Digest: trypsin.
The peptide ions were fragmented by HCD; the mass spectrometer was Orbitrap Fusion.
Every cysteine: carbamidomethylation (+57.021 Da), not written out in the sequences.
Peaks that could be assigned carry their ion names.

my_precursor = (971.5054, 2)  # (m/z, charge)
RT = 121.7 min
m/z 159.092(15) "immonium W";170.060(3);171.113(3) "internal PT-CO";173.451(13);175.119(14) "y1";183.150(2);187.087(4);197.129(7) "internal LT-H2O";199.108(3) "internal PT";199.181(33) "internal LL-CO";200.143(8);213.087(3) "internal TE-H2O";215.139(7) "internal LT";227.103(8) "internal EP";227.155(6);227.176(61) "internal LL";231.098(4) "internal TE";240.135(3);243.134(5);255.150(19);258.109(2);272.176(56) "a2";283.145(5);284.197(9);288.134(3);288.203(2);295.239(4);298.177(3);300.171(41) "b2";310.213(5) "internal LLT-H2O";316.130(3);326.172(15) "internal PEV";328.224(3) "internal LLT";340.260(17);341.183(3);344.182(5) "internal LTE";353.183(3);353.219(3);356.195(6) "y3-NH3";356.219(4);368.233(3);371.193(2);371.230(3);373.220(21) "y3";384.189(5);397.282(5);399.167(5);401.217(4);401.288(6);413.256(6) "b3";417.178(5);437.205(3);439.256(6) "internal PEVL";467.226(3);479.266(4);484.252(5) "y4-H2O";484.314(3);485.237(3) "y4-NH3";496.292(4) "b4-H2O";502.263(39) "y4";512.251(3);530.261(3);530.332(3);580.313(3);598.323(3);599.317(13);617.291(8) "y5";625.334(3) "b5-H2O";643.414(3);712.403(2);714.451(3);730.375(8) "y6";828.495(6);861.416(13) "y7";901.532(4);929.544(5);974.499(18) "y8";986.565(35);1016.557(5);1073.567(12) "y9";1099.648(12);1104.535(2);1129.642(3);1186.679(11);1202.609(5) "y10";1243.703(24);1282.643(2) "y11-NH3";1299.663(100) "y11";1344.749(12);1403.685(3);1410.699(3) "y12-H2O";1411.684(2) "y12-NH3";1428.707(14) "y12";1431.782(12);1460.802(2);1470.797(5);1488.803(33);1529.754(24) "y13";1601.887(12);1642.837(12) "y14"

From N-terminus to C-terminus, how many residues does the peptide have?
Length: 16 residues.

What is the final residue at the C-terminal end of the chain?
Arginine [R].

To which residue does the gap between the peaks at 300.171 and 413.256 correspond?
Observed difference: 113.085. Matching residue: leucine or isoleucine (L/I). Residue mass: 113.084.

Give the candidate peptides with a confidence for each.
WLLTEPEVLMLDEPTR (near certain)

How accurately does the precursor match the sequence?
The calculated m/z comes out at 971.5032, for an error of +2.3 ppm.

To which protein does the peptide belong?
Galactose/methyl galactoside import ATP-binding protein MglA (mglA, Q8REE1), residues 414 to 429.